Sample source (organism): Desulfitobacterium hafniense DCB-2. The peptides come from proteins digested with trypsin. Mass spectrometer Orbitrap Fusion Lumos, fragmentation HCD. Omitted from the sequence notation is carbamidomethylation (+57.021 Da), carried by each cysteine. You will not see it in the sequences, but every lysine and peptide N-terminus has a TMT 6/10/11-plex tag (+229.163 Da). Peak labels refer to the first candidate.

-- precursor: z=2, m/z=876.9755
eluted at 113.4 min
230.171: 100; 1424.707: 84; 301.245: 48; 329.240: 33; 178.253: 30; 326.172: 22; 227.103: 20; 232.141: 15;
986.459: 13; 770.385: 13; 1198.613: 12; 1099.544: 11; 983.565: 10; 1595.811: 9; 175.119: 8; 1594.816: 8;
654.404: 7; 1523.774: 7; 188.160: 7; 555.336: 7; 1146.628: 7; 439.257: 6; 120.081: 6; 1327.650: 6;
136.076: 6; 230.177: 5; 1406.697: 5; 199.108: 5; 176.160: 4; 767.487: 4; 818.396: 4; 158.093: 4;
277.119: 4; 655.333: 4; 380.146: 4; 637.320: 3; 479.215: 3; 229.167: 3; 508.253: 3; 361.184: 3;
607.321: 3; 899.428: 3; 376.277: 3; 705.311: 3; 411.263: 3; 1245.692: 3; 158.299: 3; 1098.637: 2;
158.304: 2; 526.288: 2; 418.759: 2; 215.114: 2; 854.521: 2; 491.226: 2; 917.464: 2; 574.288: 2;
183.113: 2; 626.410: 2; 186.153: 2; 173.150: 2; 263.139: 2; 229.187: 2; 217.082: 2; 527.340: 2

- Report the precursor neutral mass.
  The neutral mass is 1751.936 Da, from (m/z − 1.00728) × 2.

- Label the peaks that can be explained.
  - 175.119: y1 +R
- 232.141: y2 +G
- 361.184: y3 +E
- 508.253: y4 +F
- 607.321: y5 +V
- 770.385: y6 +Y
- 899.428: y7 +E
- 986.459: y8 +S
- 1099.544: y9 +I
- 1198.613: y10 +V
- 1327.650: y11 +E
- 1424.707: y12 +P
- 329.240: b1 +V
- 555.336: b3 +PE
- 654.404: b4 +V
- 767.487: b5 +I
- 854.521: b6 +S
- 983.565: b7 +E
- 1146.628: b8 +Y
- 1245.692: b9 +V
- 158.093: y1-NH3
- 215.114: y2-NH3
- 491.226: y4-NH3
- 655.333: y11-H2O++
- 1406.697: y12-H2O
- 301.245: a1
- 527.340: a3
- 626.410: a4
- 199.108: int PE-CO
- 217.082: int SE
- 227.103: int PE
- 263.139: int YV
- 277.119: int FE
- 326.172: int PEV
- 380.146: int SEY
- 439.257: int PEVI
- 479.215: int SEYV
- 526.288: int PEVIS
- 120.081: F immonium
- 136.076: Y immonium
- 230.171: tag ion

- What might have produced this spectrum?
  - VPEVISEYVFEGR (99%)

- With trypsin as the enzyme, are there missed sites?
  Missed cleavages: none.